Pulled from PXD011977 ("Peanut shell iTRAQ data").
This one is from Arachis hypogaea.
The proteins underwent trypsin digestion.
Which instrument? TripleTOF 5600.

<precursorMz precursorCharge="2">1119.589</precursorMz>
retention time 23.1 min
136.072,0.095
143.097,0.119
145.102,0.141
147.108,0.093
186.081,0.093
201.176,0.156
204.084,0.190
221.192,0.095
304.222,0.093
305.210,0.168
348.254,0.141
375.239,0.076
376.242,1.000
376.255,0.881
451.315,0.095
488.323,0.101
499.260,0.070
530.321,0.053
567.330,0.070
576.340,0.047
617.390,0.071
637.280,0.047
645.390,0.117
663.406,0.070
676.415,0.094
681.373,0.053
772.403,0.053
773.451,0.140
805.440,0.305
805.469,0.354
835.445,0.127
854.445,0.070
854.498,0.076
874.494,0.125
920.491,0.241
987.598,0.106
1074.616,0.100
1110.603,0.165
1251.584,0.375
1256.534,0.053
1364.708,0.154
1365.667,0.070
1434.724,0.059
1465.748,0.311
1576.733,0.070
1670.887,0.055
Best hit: [+304.2054]-APTAQTISEDDETSLLSR, firm
PTMs: an iTRAQ 8-plex tag on the N-terminus
Monoisotopic mass: 2237.1330 Da
Matched intensity: 40%
Interpreted peaks: 375.239 y3 | 488.323 y4 | 676.415 y6 | 805.440 y7 | 920.491 y8 | 1251.584 y11 | 376.255 b1 | 645.390 b4 | 773.451 b5 | 874.494 b6 | 987.598 b7 | 1074.616 b8 | 1576.733 y14-17 | 348.254 a1